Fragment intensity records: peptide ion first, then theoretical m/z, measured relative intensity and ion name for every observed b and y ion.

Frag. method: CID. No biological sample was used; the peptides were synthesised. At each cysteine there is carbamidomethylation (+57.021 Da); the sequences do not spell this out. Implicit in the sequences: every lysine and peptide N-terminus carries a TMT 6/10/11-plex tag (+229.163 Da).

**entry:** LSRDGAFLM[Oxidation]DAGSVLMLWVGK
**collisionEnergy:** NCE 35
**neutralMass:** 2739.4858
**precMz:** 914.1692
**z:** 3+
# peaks
    Ion at 343.254, int. 3 = b1
    Ion at 351.211, int. 5 = b4²⁺
    Ion at 376.276, int. 13 = y1
    Ion at 379.722, int. 1 = b5²⁺
    Ion at 415.240, int. 1 = b6²⁺
    Ion at 416.268, int. 1 = y5²⁺
    Ion at 433.297, int. 54 = y2
    Ion at 488.774, int. 2 = b7²⁺
    Ion at 532.366, int. 48 = y3
    Ion at 538.330, int. 1 = y7²⁺
    Ion at 545.316, int. 3 = b8²⁺
    Ion at 586.387, int. 4 = b3
    Ion at 587.865, int. 3 = y8²⁺
    Ion at 618.834, int. 2 = b9²⁺
    Ion at 631.381, int. 2 = y9²⁺
    Ion at 659.891, int. 1 = y10²⁺
    Ion at 676.348, int. 30 = b10²⁺
    Ion at 701.414, int. 11 = b4
    Ion at 711.866, int. 9 = b11²⁺
    Ion at 718.445, int. 77 = y4
    Ion at 740.377, int. 5 = b12²⁺
    Ion at 752.923, int. 4 = y12²⁺
    Ion at 758.436, int. 2 = b5
    Ion at 783.893, int. 11 = b13²⁺
    Ion at 826.441, int. 3 = y13²⁺
    Ion at 829.473, int. 4 = b6
    Ion at 831.529, int. 33 = y5
    Ion at 833.427, int. 23 = b14²⁺
    Ion at 882.983, int. 16 = y14²⁺
    Ion at 889.969, int. 55 = b15²⁺
    Ion at 955.489, int. 70 = b16²⁺
    Ion at 956.517, int. 21 = y15²⁺
    Ion at 962.569, int. 24 = y6
    Ion at 976.541, int. 6 = b7
    Ion at 992.036, int. 1 = y16²⁺
    Ion at 1012.031, int. 100 = b17²⁺
    Ion at 1020.547, int. 2 = y17²⁺
    Ion at 1075.654, int. 18 = y7
    Ion at 1078.060, int. 2 = y18²⁺
    Ion at 1089.625, int. 4 = b8
    Ion at 1105.071, int. 54 = b18²⁺
    Ion at 1154.605, int. 65 = b19²⁺
    Ion at 1156.111, int. 33 = y19²⁺
    Ion at 1174.722, int. 4 = y8
    Ion at 1183.116, int. 13 = b20²⁺
    Ion at 1199.627, int. 4 = y20²⁺
    Ion at 1236.661, int. 1 = b9
    Ion at 1261.754, int. 3 = y9
    Ion at 1318.775, int. 4 = y10
    Ion at 1351.688, int. 3 = b10
    Ion at 1389.812, int. 11 = y11
    Ion at 1422.725, int. 1 = b11
    Ion at 1504.839, int. 1 = y12
    Ion at 1566.778, int. 1 = b13
    Ion at 1665.847, int. 2 = b14
    Ion at 1778.931, int. 1 = b15
    Ion at 1909.971, int. 1 = b16
$$$$

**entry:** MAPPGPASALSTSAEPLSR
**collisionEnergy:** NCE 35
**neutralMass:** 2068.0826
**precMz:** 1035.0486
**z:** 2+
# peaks
    Ion at 361.211, int. 12 = b1
    Ion at 432.248, int. 24 = b2
    Ion at 472.288, int. 15 = y4
    Ion at 529.301, int. 3 = b3
    Ion at 601.330, int. 1 = y5
    Ion at 672.367, int. 2 = y6
    Ion at 683.375, int. 3 = b5
    Ion at 759.400, int. 3 = y7
    Ion at 770.902, int. 6 = y16²⁺
    Ion at 819.428, int. 100 = y17²⁺
    Ion at 851.465, int. 2 = b7
    Ion at 854.947, int. 5 = y18²⁺
    Ion at 860.447, int. 4 = y8
    Ion at 938.497, int. 2 = b8
    Ion at 947.479, int. 9 = y9
    Ion at 1009.534, int. 2 = b9
    Ion at 1060.563, int. 6 = y10
    Ion at 1122.618, int. 3 = b10
    Ion at 1131.600, int. 4 = y11
    Ion at 1209.650, int. 1 = b11
    Ion at 1218.632, int. 5 = y12
    Ion at 1289.670, int. 1 = y13
    Ion at 1310.698, int. 1 = b12
    Ion at 1386.722, int. 7 = y14
    Ion at 1443.744, int. 9 = y15
    Ion at 1468.767, int. 2 = b14
    Ion at 1540.797, int. 14 = y16
    Ion at 1597.809, int. 10 = b15
    Ion at 1637.849, int. 43 = y17
    Ion at 1708.886, int. 8 = y18
$$$$

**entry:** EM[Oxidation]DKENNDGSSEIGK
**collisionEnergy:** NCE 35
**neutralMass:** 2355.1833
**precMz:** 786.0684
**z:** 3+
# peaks
    Ion at 273.694, int. 1 = y3²⁺
    Ion at 359.213, int. 5 = b1
    Ion at 376.276, int. 5 = y1
    Ion at 433.297, int. 20 = y2
    Ion at 489.770, int. 2 = b4²⁺
    Ion at 506.248, int. 2 = b2
    Ion at 546.381, int. 23 = y3
    Ion at 554.291, int. 10 = b5²⁺
    Ion at 611.313, int. 7 = b6²⁺
    Ion at 621.275, int. 27 = b3
    Ion at 668.334, int. 7 = b7²⁺
    Ion at 675.424, int. 8 = y4
    Ion at 725.848, int. 88 = b8²⁺
    Ion at 754.359, int. 48 = b9²⁺
    Ion at 762.456, int. 12 = y5
    Ion at 797.875, int. 5 = b10²⁺
    Ion at 841.391, int. 6 = b11²⁺
    Ion at 849.488, int. 7 = y6
    Ion at 868.465, int. 78 = y12²⁺
    Ion at 905.912, int. 24 = b12²⁺
    Ion at 906.509, int. 100 = y7
    Ion at 925.978, int. 2 = y13²⁺
    Ion at 962.454, int. 14 = b13²⁺
    Ion at 978.533, int. 1 = b4
    Ion at 990.965, int. 3 = b14²⁺
    Ion at 999.496, int. 8 = y14²⁺
    Ion at 1021.536, int. 6 = y8
    Ion at 1107.576, int. 1 = b5
    Ion at 1135.579, int. 3 = y9
    Ion at 1249.622, int. 5 = y10
    Ion at 1378.665, int. 1 = y11
$$$$

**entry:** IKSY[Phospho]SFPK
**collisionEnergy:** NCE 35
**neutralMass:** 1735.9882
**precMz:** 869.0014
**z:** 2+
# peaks
    Ion at 343.254, int. 11 = b1
    Ion at 376.276, int. 15 = y1
    Ion at 473.328, int. 100 = y2
    Ion at 475.733, int. 2 = y5²⁺
    Ion at 519.249, int. 1 = y6²⁺
    Ion at 559.307, int. 2 = b5²⁺
    Ion at 620.397, int. 13 = y3
    Ion at 632.841, int. 6 = b6²⁺
    Ion at 681.367, int. 2 = b7²⁺
    Ion at 697.878, int. 49 = y7²⁺
    Ion at 700.512, int. 45 = b2
    Ion at 707.429, int. 12 = y4
    Ion at 787.544, int. 14 = b3
    Ion at 950.459, int. 12 = y5
    Ion at 1030.574, int. 5 = b4
    Ion at 1037.491, int. 41 = y6
    Ion at 1117.606, int. 7 = b5
    Ion at 1264.674, int. 66 = b6
    Ion at 1361.727, int. 4 = b7
    Ion at 1394.749, int. 15 = y7
$$$$

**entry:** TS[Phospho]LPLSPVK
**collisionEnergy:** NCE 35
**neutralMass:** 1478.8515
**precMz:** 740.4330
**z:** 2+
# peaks
    Ion at 331.218, int. 9 = b1
    Ion at 376.276, int. 19 = y1
    Ion at 475.344, int. 1 = y2
    Ion at 498.216, int. 9 = b2
    Ion at 572.397, int. 36 = y3
    Ion at 611.300, int. 11 = b3
    Ion at 659.429, int. 16 = y4
    Ion at 708.353, int. 3 = b4
    Ion at 772.513, int. 3 = y5
    Ion at 821.437, int. 7 = b5
    Ion at 869.566, int. 100 = y6
    Ion at 908.469, int. 2 = b6
    Ion at 982.650, int. 34 = y7
    Ion at 1104.590, int. 6 = b8
    Ion at 1149.648, int. 1 = y8
$$$$

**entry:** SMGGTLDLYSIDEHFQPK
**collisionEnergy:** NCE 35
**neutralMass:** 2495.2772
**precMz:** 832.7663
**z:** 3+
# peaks
    Ion at 317.202, int. 2 = b1
    Ion at 376.276, int. 19 = y1
    Ion at 443.261, int. 12 = y5²⁺
    Ion at 448.243, int. 3 = b2
    Ion at 473.328, int. 100 = y2
    Ion at 505.264, int. 2 = b3
    Ion at 507.782, int. 8 = y6²⁺
    Ion at 562.286, int. 2 = b4
    Ion at 565.296, int. 5 = y7²⁺
    Ion at 601.387, int. 17 = y3
    Ion at 621.838, int. 3 = y8²⁺
    Ion at 663.333, int. 7 = b5
    Ion at 665.354, int. 8 = y9²⁺
    Ion at 746.885, int. 4 = y10²⁺
    Ion at 748.456, int. 50 = y4
    Ion at 776.417, int. 6 = b6
    Ion at 803.427, int. 20 = y11²⁺
    Ion at 860.941, int. 19 = y12²⁺
    Ion at 874.922, int. 53 = b14²⁺
    Ion at 885.514, int. 15 = y5
    Ion at 891.444, int. 41 = b7
    Ion at 917.483, int. 1 = y13²⁺
    Ion at 948.456, int. 49 = b15²⁺
    Ion at 996.517, int. 3 = y15²⁺
    Ion at 1004.528, int. 22 = b8
    Ion at 1012.485, int. 93 = b16²⁺
    Ion at 1014.557, int. 7 = y6
    Ion at 1025.028, int. 1 = y16²⁺
    Ion at 1061.012, int. 1 = b17²⁺
    Ion at 1090.548, int. 2 = y17²⁺
    Ion at 1129.584, int. 12 = y7
    Ion at 1167.592, int. 15 = b9
    Ion at 1242.668, int. 2 = y8
    Ion at 1254.624, int. 6 = b10
    Ion at 1329.700, int. 4 = y9
    Ion at 1367.708, int. 4 = b11
    Ion at 1482.735, int. 21 = b12
    Ion at 1492.763, int. 1 = y10
    Ion at 1611.777, int. 18 = b13
$$$$

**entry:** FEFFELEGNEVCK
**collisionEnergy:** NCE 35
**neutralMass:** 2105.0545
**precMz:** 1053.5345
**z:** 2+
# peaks
    Ion at 376.276, int. 35 = y1
    Ion at 377.239, int. 15 = b1
    Ion at 468.245, int. 2 = y6²⁺
    Ion at 506.281, int. 30 = b2
    Ion at 532.766, int. 4 = y7²⁺
    Ion at 536.306, int. 40 = y2
    Ion at 589.308, int. 7 = y8²⁺
    Ion at 635.375, int. 34 = y3
    Ion at 653.350, int. 42 = b3
    Ion at 727.363, int. 15 = y10²⁺
    Ion at 764.417, int. 22 = y4
    Ion at 800.418, int. 37 = b4
    Ion at 865.419, int. 10 = y12²⁺
    Ion at 878.460, int. 24 = y5
    Ion at 929.461, int. 91 = b5
    Ion at 935.482, int. 100 = y6
    Ion at 1042.545, int. 55 = b6
    Ion at 1064.524, int. 44 = y7
    Ion at 1171.587, int. 66 = b7
    Ion at 1177.608, int. 60 = y8
    Ion at 1228.609, int. 26 = b8
    Ion at 1306.651, int. 60 = y9
    Ion at 1342.652, int. 21 = b9
    Ion at 1453.719, int. 36 = y10
    Ion at 1471.694, int. 36 = b10
    Ion at 1570.763, int. 29 = b11
    Ion at 1600.788, int. 28 = y11
    Ion at 1729.830, int. 22 = y12
    Ion at 1730.793, int. 28 = b12
$$$$

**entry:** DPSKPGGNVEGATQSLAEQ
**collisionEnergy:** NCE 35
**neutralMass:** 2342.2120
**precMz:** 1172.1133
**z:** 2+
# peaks
    Ion at 345.197, int. 9 = b1
    Ion at 529.282, int. 3 = b3
    Ion at 675.331, int. 3 = y6
    Ion at 720.398, int. 6 = b10²⁺
    Ion at 748.909, int. 2 = b11²⁺
    Ion at 776.378, int. 5 = y7
    Ion at 784.428, int. 8 = b12²⁺
    Ion at 834.951, int. 10 = b13²⁺
    Ion at 886.540, int. 24 = b4
    Ion at 898.981, int. 28 = b14²⁺
    Ion at 904.437, int. 3 = y9
    Ion at 907.976, int. 1 = y16²⁺
    Ion at 942.497, int. 24 = b15²⁺
    Ion at 983.593, int. 4 = b5
    Ion at 999.039, int. 20 = b16²⁺
    Ion at 1000.018, int. 32 = y18²⁺
    Ion at 1034.557, int. 34 = b17²⁺
    Ion at 1040.614, int. 4 = b6
    Ion at 1097.635, int. 5 = b7
    Ion at 1099.079, int. 100 = b18²⁺
    Ion at 1132.548, int. 4 = y11
    Ion at 1211.678, int. 6 = b8
    Ion at 1310.747, int. 5 = b9
    Ion at 1360.634, int. 1 = y14
    Ion at 1439.789, int. 16 = b10
    Ion at 1457.687, int. 20 = y15
    Ion at 1496.811, int. 4 = b11
    Ion at 1567.848, int. 7 = b12
    Ion at 1668.896, int. 3 = b13
    Ion at 1796.954, int. 2 = b14
    Ion at 1814.945, int. 1 = y16
    Ion at 1999.029, int. 19 = y18
$$$$

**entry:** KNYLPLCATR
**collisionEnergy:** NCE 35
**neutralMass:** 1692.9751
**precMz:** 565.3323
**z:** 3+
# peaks
    Ion at 175.119, int. 4 = y1
    Ion at 294.218, int. 6 = b1²⁺
    Ion at 347.204, int. 2 = y3
    Ion at 351.239, int. 22 = b2²⁺
    Ion at 359.189, int. 5 = y6²⁺
    Ion at 415.731, int. 1 = y7²⁺
    Ion at 432.771, int. 75 = b3²⁺
    Ion at 489.313, int. 81 = b4²⁺
    Ion at 507.234, int. 9 = y4
    Ion at 537.839, int. 6 = b5²⁺
    Ion at 554.284, int. 1 = y9²⁺
    Ion at 587.428, int. 2 = b1
    Ion at 594.381, int. 27 = b6²⁺
    Ion at 620.318, int. 6 = y5
    Ion at 674.397, int. 26 = b7²⁺
    Ion at 701.471, int. 4 = b2
    Ion at 709.915, int. 22 = b8²⁺
    Ion at 717.371, int. 100 = y6
    Ion at 760.439, int. 16 = b9²⁺
    Ion at 830.455, int. 13 = y7
    Ion at 864.534, int. 4 = b3
    Ion at 977.618, int. 11 = b4
    Ion at 993.519, int. 3 = y8
    Ion at 1107.562, int. 5 = y9
$$$$